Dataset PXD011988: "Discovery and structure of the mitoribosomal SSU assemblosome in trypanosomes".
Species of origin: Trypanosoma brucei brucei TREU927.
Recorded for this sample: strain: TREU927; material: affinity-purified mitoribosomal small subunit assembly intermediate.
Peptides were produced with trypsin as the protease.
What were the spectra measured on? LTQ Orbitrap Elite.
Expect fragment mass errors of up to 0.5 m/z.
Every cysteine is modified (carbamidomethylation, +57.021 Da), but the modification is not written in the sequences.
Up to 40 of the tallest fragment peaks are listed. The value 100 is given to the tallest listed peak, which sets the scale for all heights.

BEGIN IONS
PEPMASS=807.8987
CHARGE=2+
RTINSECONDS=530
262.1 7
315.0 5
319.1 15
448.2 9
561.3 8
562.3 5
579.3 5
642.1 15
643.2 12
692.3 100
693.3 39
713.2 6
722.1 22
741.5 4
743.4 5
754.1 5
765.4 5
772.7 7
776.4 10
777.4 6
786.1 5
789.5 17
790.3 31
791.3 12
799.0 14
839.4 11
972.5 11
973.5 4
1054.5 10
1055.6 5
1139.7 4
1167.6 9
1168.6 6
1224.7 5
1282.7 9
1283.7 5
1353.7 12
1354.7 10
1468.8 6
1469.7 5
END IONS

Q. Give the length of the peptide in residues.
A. The peptide is 15 residues long.

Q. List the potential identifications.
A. ATCPGRPVSQLGEDK - 99%

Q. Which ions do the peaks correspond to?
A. 262.1 -> y2, 315.0 -> b3-H2O, 448.2 -> y4, 561.3 -> y5, 642.1 -> y12^2, 722.1 -> y13^2, 772.7 -> y14^2, 776.4 -> y7, 777.4 -> y7 13C, 799.0 -> parent-H2O^2, 839.4 -> b8, 972.5 -> y9, 973.5 -> y9 13C, 1054.5 -> b10, 1055.6 -> b10 13C, 1139.7 -> a11, 1167.6 -> b11, 1224.7 -> b12, 1282.7 -> y12, 1283.7 -> y12 13C, 1353.7 -> b13, 1354.7 -> b13 13C, 1468.8 -> b14, 1469.7 -> b14 13C

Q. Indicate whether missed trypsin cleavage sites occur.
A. None present.

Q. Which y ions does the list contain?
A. y2, y4, y5, y7, y9, y12, y13 and y14.